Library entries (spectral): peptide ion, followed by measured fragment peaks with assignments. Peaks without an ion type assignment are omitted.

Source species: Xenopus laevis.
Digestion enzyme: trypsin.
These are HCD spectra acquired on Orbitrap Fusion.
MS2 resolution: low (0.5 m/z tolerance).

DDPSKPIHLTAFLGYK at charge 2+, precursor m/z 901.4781
129.07 <30%> (y1-H2O)
136.07 <5%> (imm(Y))
147.15 <7%> (y1)
367.16 <14%> (y3)
415.11 <6%> (b4)
480.31 <7%> (y4)
627.39 <5%> (y5)
630.47 <9%> (y11++)
694.55 <10%> (y12++)
698.38 <5%> (y6)
777.60 <8%> (y14-H2O++)
786.70 <100%> (y14++)
799.41 <6%> (y7)
800.37 <4%> (y7 13C)
844.10 <9%> (y15++)
912.46 <8%> (y8)
1049.57 <12%> (y9)
1050.56 <6%> (y9 13C)
1162.61 <4%> (y10)
1259.69 <58%> (y11)
1260.66 <48%> (y11 13C)
Probability: 0.99

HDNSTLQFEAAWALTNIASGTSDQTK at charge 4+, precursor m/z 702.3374
120.20 <37%> (imm(F))
159.03 <93%> (imm(W))
376.18 <23%> (y3)
398.80 <25%> (b7++)
472.03 <24%> (b8++)
491.25 <21%> (y4)
536.92 <73%> (b9++)
555.19 <32%> (b5)
572.35 <26%> (b10++)
578.22 <27%> (y5)
607.93 <29%> (b11++)
668.27 <52%> (b6 or y13++)
736.29 <51%> (y7)
796.31 <95%> (b7)
797.29 <54%> (b7 13C)
823.31 <98%> (y8)
824.33 <46%> (y8 13C)
876.36 <28%> (y9-H2O)
894.35 <100%> (y9)
895.31 <45%> (y9 13C)
943.41 <31%> (b8)
1214.48 <64%> (b11)
1215.50 <28%> (b11 13C)
Probability: 0.99